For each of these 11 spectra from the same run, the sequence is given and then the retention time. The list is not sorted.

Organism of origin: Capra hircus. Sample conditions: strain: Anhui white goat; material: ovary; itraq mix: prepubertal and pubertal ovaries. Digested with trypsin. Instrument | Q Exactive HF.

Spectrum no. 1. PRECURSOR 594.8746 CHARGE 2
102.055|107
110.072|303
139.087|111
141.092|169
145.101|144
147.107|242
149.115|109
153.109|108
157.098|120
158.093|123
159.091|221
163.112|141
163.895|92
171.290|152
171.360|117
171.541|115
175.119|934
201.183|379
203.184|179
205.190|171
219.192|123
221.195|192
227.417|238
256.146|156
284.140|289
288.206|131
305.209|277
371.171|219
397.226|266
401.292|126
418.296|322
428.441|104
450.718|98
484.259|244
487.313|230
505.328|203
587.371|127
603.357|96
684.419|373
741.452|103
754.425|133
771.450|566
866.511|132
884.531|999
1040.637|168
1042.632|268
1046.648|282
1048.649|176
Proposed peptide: (+304.21)-ISPWLLR
Est. probability: 99%
Peak identities: [(175.119, "y1"), (771.450, "y6"), (684.419, "y5"), (418.296, "b1"), (397.226, "PWL internal"), (484.259, "SPWL internal"), (487.313, "b2-H2O"), (159.091, "imm. W"), (371.171, "SPW internal"), (505.328, "b2"), (754.425, "y6-NH3"), (288.206, "y2"), (587.371, "y4"), (401.292, "y3"), (158.093, "y1-NH3")]
Eluted at 50.5 min

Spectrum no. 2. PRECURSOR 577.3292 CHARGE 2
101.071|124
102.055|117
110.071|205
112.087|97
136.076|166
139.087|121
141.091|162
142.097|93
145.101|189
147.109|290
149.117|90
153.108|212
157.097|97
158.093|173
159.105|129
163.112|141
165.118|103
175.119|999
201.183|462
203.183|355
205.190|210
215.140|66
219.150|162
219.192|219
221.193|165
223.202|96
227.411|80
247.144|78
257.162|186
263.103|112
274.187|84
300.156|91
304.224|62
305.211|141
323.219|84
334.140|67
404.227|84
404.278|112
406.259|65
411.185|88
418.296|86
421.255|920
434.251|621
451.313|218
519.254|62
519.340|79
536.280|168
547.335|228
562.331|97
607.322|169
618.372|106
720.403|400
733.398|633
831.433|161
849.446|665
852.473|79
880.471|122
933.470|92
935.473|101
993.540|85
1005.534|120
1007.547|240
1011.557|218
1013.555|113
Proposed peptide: (+304.21)-ELADFVR
Est. probability: 99%
Peak identities: [(175.119, "y1"), (421.255, "y3"), (733.398, "b4"), (434.251, "b1"), (720.403, "y6"), (547.335, "b2"), (257.162, "y2-NH3"), (158.093, "y1-NH3"), (607.322, "y5"), (536.280, "y4"), (219.150, "FV-CO internal"), (305.211, "whole tag"), (880.471, "b5"), (102.055, "imm. E"), (263.103, "DF internal"), (618.372, "b3"), (112.087, "imm. R-NH3"), (300.156, "LAD internal"), (404.227, "y3-NH3"), (274.187, "y2"), (519.340, "a2"), (852.473, "a5"), (247.144, "FV internal"), (334.140, "ADF internal"), (406.259, "a1"), (519.254, "y4-NH3")]
Eluted at 42.2 min

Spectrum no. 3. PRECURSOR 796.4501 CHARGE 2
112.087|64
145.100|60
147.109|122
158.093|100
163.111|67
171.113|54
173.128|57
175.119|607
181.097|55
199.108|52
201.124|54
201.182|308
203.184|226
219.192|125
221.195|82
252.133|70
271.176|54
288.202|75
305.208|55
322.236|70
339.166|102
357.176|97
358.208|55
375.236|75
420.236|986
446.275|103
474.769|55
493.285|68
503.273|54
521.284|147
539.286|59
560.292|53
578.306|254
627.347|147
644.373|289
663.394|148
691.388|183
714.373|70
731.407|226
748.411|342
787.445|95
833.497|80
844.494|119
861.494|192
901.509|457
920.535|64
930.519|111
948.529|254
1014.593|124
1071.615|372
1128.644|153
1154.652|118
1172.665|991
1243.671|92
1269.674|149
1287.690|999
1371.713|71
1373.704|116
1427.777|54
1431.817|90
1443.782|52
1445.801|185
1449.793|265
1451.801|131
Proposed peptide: (+304.21)-DTGLGLSPTASLR
Est. probability: 99%
Peak identities: [(1172.665, "y12"), (420.236, "b1"), (175.119, "y1"), (901.509, "y9"), (1071.615, "y11"), (748.411, "b5"), (644.373, "y6"), (948.529, "b7"), (578.306, "b3"), (731.407, "y7"), (861.494, "b6"), (691.388, "b4"), (663.394, "a4"), (627.347, "y6-NH3"), (521.284, "b2"), (1014.593, "y10"), (844.494, "y8"), (1154.652, "y12-H2O"), (930.519, "b7-H2O"), (446.275, "y4"), (158.093, "y1-NH3"), (357.176, "SPTA internal"), (787.445, "precursor-H2O 2+"), (833.497, "a6"), (375.236, "y3"), (288.202, "y2"), (714.373, "y7-NH3"), (493.285, "a2"), (920.535, "a7"), (112.087, "imm. R-NH3"), (173.128, "LS-CO internal"), (181.097, "PT-H2O internal"), (358.208, "y3-NH3"), (271.176, "y2-NH3"), (201.124, "LS internal"), (171.113, "GL internal"), (503.273, "b2-H2O"), (560.292, "b3-H2O"), (199.108, "PT internal")]
Eluted at 39.6 min

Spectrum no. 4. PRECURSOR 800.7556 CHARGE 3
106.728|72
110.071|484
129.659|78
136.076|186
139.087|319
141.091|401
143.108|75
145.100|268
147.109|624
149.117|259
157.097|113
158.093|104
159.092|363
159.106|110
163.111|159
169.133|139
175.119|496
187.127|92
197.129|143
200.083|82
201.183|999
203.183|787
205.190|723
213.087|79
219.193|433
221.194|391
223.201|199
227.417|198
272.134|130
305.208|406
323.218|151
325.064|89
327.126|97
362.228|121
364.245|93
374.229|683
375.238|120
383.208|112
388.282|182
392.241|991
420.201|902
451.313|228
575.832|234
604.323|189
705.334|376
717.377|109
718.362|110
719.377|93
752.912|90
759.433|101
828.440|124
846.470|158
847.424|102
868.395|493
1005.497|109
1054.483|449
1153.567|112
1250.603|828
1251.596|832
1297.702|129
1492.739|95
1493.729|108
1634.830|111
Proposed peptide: (+304.21)-SPDNK(+304.21)PVWYGLDMNR
Est. probability: 99%
Peak identities: [(392.241, "b1"), (420.201, "y3"), (1251.596, "y10 isotope"), (1250.603, "y10"), (175.119, "y1"), (868.395, "y7"), (1054.483, "y8"), (705.334, "y6"), (159.092, "imm. W"), (575.832, "b5 2+"), (604.323, "b3"), (136.076, "imm. Y"), (272.134, "y2-NH3"), (383.208, "PVW internal"), (1153.567, "y9"), (718.362, "b4"), (158.093, "y1-NH3"), (759.433, "PDNK(+304.21) internal"), (364.245, "a1")]
Eluted at 42.2 min

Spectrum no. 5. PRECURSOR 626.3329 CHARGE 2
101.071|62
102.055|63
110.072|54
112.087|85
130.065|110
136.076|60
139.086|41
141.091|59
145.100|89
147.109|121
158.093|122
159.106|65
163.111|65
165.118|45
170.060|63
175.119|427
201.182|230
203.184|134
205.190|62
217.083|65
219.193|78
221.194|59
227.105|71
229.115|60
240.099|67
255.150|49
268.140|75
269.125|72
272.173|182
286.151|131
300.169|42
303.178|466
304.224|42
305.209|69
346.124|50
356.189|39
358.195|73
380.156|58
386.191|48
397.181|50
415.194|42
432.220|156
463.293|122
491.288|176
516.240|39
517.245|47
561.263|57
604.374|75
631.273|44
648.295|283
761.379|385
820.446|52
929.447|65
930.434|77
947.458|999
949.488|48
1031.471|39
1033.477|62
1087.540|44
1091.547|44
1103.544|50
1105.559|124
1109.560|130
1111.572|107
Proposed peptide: (+304.21)-WLSEEQR
Est. probability: 99%
Peak identities: [(303.178, "y2"), (175.119, "y1"), (761.379, "y6"), (648.295, "y5"), (491.288, "b1"), (432.220, "y3"), (286.151, "y2-NH3"), (463.293, "a1"), (158.093, "y1-NH3"), (112.087, "imm. R-NH3"), (604.374, "b2"), (102.055, "imm. E"), (101.071, "imm. Q"), (561.263, "y4"), (820.446, "b4"), (346.124, "SEE internal"), (949.488, "b5"), (631.273, "y5-NH3"), (415.194, "y3-NH3")]
Eluted at 34.6 min

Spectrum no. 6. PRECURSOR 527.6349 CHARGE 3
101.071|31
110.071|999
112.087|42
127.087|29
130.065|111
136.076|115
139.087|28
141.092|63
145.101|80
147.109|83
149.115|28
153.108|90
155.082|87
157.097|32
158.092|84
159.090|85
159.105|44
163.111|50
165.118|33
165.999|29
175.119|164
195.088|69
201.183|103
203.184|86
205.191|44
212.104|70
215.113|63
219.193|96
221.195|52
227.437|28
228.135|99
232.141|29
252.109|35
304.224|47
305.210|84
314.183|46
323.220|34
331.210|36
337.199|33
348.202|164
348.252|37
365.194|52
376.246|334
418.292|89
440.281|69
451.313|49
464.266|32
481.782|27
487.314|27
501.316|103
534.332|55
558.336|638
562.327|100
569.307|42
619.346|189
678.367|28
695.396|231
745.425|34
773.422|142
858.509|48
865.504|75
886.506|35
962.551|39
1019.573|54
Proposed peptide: (+304.21)-AWGPGLHGGIVGR
Est. probability: 99%
Peak identities: [(110.071, "imm. H"), (558.336, "y6"), (376.246, "b1"), (695.396, "y7"), (619.346, "b3"), (348.202, "y7 2+"), (175.119, "y1"), (773.422, "b5"), (501.316, "y5"), (562.327, "b2"), (228.135, "GGI internal"), (155.082, "GP internal"), (159.090, "imm. W"), (305.210, "whole tag"), (158.092, "y1-NH3"), (865.504, "y9"), (212.104, "GPG internal"), (195.088, "HG internal"), (215.113, "y2-NH3"), (534.332, "a2"), (1019.573, "y11"), (365.194, "GLHG internal"), (858.509, "a6"), (314.183, "y3-NH3"), (112.087, "imm. R-NH3"), (569.307, "b9 2+"), (962.551, "y10"), (348.252, "a1"), (331.210, "y3"), (252.109, "HGG internal"), (886.506, "b6"), (745.425, "a5"), (157.097, "VG internal"), (232.141, "y2"), (127.087, "GP-CO internal"), (678.367, "y7-NH3"), (481.782, "y10 2+")]
Eluted at 36.8 min

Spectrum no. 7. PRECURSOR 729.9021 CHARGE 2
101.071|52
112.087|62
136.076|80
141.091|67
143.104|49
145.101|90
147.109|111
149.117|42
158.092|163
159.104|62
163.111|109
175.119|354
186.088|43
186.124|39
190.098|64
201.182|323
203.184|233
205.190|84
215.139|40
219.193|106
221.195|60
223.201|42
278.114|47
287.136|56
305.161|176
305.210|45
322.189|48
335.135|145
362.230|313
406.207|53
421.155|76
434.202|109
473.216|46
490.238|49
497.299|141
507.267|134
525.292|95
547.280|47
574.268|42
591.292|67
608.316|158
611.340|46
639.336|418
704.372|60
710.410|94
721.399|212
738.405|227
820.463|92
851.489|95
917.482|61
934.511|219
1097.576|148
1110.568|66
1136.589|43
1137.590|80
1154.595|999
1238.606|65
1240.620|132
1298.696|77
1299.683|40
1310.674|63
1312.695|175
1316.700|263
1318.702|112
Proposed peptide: (+304.21)-GYNVLTGQFR
Est. probability: 99%
Peak identities: [(639.336, "b3"), (175.119, "y1"), (362.230, "b1"), (738.405, "b4"), (934.511, "y8"), (721.399, "y6"), (305.161, "y2-NH3"), (158.092, "y1-NH3"), (608.316, "y5"), (1097.576, "y9"), (497.299, "a2"), (507.267, "y4"), (434.202, "TGQF internal"), (525.292, "b2"), (851.489, "b5"), (710.410, "a4"), (820.463, "y7"), (136.076, "imm. Y"), (591.292, "y5-NH3"), (112.087, "imm. R-NH3"), (917.482, "y8-NH3"), (704.372, "y6-NH3"), (287.136, "TGQ internal"), (101.071, "imm. Q"), (490.238, "y4-NH3"), (322.189, "y2"), (278.114, "YN internal"), (611.340, "a3"), (305.210, "whole tag"), (186.088, "GQ internal"), (215.139, "LT internal")]
Eluted at 42.0 min

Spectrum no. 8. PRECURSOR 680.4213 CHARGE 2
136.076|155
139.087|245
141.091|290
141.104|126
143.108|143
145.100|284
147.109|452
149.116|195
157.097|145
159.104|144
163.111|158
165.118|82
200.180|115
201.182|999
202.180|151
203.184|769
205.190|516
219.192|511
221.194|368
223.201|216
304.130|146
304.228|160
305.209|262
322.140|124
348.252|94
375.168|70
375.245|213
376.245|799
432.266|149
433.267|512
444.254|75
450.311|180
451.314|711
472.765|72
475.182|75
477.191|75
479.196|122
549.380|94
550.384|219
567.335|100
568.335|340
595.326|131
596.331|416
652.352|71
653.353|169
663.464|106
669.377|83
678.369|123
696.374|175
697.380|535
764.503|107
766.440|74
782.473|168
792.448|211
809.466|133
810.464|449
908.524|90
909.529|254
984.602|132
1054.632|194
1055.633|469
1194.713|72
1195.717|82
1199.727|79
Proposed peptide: (+304.21)-AGYTLVK(+304.21)
Est. probability: 99%
Peak identities: [(376.245, "b1"), (451.314, "y1"), (697.380, "b4"), (433.267, "b2"), (810.464, "b5"), (596.331, "b3"), (568.335, "a3"), (305.209, "whole tag"), (909.529, "b6"), (550.384, "y2"), (792.448, "b5-H2O"), (136.076, "imm. Y"), (304.130, "GYT-H2O internal"), (984.602, "y6"), (322.140, "GYT internal"), (764.503, "y4"), (663.464, "y3"), (348.252, "a1")]
Eluted at 33.8 min

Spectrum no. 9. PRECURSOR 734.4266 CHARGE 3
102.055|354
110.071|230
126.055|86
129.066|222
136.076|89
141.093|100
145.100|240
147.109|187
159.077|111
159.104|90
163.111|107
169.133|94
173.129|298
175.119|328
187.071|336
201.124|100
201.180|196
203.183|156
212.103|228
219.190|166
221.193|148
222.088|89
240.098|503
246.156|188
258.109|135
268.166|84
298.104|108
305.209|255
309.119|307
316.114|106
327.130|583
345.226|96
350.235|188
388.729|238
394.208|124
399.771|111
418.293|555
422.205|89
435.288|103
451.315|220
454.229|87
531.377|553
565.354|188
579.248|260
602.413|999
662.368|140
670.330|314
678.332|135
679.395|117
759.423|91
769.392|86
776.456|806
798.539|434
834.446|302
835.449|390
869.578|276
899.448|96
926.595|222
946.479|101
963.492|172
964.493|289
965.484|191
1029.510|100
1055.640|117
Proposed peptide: (+304.21)-LIAPVAGEEGAIPNNK(+304.21)
Est. probability: 99%
Peak identities: [(602.413, "b3"), (776.456, "y4"), (418.293, "b1"), (531.377, "b2"), (240.098, "AGE-H2O internal"), (798.539, "b5"), (102.055, "imm. E"), (869.578, "b6"), (305.209, "whole tag"), (388.729, "y4 2+"), (926.595, "b7"), (451.315, "y1"), (565.354, "y2"), (662.368, "y3-NH3"), (258.109, "AGE internal"), (679.395, "y3"), (1055.640, "b8"), (316.114, "GEE internal"), (759.423, "y4-NH3"), (454.229, "PVAGE internal"), (268.166, "APV internal")]
Eluted at 43.6 min

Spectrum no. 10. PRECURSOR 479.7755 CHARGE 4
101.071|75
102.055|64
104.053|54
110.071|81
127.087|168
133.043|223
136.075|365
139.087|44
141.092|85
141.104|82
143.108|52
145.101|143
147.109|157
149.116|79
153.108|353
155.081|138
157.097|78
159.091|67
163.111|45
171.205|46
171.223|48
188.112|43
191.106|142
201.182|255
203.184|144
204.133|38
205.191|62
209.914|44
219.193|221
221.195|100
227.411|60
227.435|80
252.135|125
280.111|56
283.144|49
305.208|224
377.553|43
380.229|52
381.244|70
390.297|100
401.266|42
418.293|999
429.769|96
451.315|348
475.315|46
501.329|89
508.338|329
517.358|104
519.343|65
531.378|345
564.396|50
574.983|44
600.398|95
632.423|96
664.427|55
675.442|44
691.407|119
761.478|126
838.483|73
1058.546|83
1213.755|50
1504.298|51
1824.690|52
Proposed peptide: (+304.21)-ILC(+57.02)FYGPPGVGK(+304.21)
Est. probability: 99%
Peak identities: [(418.293, "b1"), (136.075, "imm. Y"), (451.315, "y1"), (531.378, "b2"), (508.338, "y2"), (133.043, "imm. C(cam)"), (127.087, "GP-CO internal"), (155.081, "GP internal"), (761.478, "y5"), (252.135, "GPP internal"), (691.407, "b3"), (390.297, "a1"), (429.769, "y6 2+"), (1058.546, "b6"), (157.097, "GV internal"), (838.483, "b4"), (381.244, "y5 2+"), (664.427, "y4")]
Eluted at 52.9 min

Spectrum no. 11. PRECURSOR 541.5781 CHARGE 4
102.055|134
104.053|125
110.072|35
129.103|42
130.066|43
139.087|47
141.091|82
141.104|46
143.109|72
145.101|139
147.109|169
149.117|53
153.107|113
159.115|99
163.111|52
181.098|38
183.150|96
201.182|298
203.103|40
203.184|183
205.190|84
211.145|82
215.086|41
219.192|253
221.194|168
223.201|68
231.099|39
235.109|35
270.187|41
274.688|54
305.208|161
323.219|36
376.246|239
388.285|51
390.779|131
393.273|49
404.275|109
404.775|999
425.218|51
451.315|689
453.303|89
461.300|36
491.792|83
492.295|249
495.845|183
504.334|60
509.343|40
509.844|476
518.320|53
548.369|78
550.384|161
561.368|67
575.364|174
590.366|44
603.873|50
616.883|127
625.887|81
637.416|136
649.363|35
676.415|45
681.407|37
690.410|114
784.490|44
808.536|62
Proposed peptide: (+304.21)-AK(+304.21)PLMTEFSVK(+304.21)
Est. probability: 99%
Peak identities: [(404.775, "b2 2+"), (451.315, "y1"), (509.844, "b4 2+"), (376.246, "b1"), (575.364, "b5 2+"), (550.384, "y2"), (305.208, "whole tag"), (637.416, "y3"), (102.055, "imm. E"), (616.883, "b6-H2O 2+"), (104.053, "imm. M"), (690.410, "b7 2+"), (183.150, "PL-CO internal"), (453.303, "b3 2+"), (211.145, "PL internal"), (625.887, "b6 2+"), (808.536, "b2"), (784.490, "y4"), (203.103, "TE-CO internal"), (231.099, "TE internal"), (681.407, "b7-H2O 2+")]
Eluted at 42.1 min